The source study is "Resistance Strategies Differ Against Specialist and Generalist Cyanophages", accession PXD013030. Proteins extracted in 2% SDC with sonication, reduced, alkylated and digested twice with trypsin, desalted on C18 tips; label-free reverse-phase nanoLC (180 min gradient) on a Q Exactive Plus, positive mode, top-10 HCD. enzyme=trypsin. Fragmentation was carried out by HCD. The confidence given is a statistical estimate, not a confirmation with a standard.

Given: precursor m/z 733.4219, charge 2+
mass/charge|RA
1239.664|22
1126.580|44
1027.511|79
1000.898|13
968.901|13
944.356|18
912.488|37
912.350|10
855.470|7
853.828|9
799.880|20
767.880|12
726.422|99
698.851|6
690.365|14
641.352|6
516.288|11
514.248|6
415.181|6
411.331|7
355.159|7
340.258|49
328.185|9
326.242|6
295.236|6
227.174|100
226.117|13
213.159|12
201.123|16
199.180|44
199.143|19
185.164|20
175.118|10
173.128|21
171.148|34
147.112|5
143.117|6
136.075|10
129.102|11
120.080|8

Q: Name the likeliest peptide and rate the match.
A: ILLVDGEPLGAVNR - very high

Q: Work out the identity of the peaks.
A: {"y1+": 175.118, "y5+": 516.288, "y7+": 726.422, "y8+": 855.470, "y9+": 912.488, "y10+": 1027.511, "y11+": 1126.580, "y12+": 1239.664, "b2+": 227.174, "b3+": 340.258, "a2+": 199.180, "internal-LV-CO": 185.164, "internal-LV": 213.159, "internal-LLV": 326.242, "internal-LVD": 328.185}